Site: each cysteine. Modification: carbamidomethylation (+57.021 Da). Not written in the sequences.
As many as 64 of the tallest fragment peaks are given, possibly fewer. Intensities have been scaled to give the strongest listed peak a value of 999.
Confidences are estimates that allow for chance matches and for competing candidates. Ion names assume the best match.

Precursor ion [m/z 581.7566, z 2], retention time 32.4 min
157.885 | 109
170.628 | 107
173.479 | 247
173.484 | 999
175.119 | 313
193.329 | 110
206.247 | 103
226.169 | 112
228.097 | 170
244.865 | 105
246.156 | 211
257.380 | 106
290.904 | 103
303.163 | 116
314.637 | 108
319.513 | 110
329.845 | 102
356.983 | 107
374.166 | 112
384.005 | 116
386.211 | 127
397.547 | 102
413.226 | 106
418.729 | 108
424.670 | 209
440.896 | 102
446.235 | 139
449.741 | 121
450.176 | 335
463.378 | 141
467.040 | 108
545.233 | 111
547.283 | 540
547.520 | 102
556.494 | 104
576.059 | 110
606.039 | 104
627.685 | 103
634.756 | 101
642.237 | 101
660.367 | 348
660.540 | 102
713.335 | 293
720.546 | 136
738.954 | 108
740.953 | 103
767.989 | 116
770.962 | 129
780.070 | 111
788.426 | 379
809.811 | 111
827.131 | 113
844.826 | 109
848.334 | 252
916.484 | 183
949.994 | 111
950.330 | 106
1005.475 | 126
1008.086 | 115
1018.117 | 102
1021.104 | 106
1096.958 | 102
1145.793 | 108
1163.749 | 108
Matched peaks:
mz,ion
175.119,y1 +R
450.176,y3 +CD
848.334,y6 +PWD
424.670,y6++
713.335,b6
Candidate sequences: {"ASRPWDCDR": 0.85, "another sequence or form": 0.15}
PTMs: only the fixed ones; Formula: C47H71N17O16S; Calculated monoisotopic mass: 1161.4985 Da; Error: +0.1 ppm; Cleavages seen: 3 of 8; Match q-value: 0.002; Organism: Chlamydomonas reinhardtii; Observed mass: 1161.499 Da; Order taken from the database: A1-R3, P4-D6, C7-D8

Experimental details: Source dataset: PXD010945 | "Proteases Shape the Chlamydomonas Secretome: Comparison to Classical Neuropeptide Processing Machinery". This one is from Chlamydomonas reinhardtii. Experimental condition: material: soluble secretome of mating gametes; extract: SDS-PAGE gel slice, tryptic digest. Protease used: trypsin. Instrument: Orbitrap Fusion; fragmentation: HCD.